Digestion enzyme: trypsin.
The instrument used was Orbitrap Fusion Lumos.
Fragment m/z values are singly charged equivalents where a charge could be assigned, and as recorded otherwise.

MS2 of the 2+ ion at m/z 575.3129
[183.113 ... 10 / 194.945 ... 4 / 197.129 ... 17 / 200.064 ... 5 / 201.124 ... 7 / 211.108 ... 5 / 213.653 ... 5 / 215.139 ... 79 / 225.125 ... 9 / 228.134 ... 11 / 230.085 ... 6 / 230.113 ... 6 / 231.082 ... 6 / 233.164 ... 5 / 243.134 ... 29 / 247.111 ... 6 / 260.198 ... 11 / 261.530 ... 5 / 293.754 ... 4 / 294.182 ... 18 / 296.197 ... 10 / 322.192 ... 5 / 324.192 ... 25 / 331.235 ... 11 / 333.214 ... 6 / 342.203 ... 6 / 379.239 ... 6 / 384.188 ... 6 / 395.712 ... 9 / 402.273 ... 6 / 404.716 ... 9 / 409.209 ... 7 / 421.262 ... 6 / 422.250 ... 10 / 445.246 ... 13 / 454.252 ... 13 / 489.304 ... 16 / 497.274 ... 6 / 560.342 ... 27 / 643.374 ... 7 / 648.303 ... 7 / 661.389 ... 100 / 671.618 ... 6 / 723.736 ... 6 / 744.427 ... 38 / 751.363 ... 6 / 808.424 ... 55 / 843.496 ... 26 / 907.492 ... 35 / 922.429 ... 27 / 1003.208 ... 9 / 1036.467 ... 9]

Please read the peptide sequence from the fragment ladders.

Since the precursor at m/z 575.3129 has charge 2+, its neutral mass is 1148.611 Da.

y ladder (C-terminus first), start = water + proton (19.018):
y2 260.198: +241.180 = a mass that would fit K + L/I
y3 331.235: +71.037 = A
y4 402.273: +71.038 = A
y5 489.304: +87.031 = S
y6 560.342: +71.038 = A
y7 661.389: +101.047 = T
y8 808.424: +147.035 = M(+15.99)
y9 907.492: +99.068 = V
Remainder from the last y ion to MH+: 242.13 = a mass that would fit E + L/I, or K + N

The b series goes from the N-terminus, and its starting value is a proton (1.007):
b2 243.134: +242.127 = a mass that would fit E + L/I, or K + N
b3 342.203: +99.069 = V

From these steps alone: {242.127}VM[Oxidation]TASAA{241.180}.

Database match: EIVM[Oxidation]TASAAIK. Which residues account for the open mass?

242.127 = EI (calculated 242.127)
241.180 = IK (calculated 241.179)
Whole peptide: calculated 1148.611 Da, measured 1148.611.

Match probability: 0.99
Fragment ions: 661.389 [y(7)] | 215.139 [a(2)] | 808.424 [y(8)] | 744.427 [y(8)-CH4SO] | 907.492 [y(9)] | 243.134 [b(2)] | 560.342 [y(6)] | 843.496 [y(9)-CH4SO] | 324.192 [b(3)-H2O] | 489.304 [y(5)] | 454.252 [y(9)²⁺] | 445.246 [y(9)-H2O²⁺] | 260.198 [y(2)] | 331.235 [y(3)] | 422.250 [y(9)-CH4SO²⁺] | 225.125 [b(2)-H2O] | 395.712 [y(8)-H2O²⁺] | 404.716 [y(8)²⁺] | 643.374 [y(7)-H2O] | 247.111 [internal-VM[Oxidation]] | 342.203 [b(3)] | 402.273 [y(4)] | 230.113 [internal-ASA] | 322.192 [y(7)-H2O²⁺]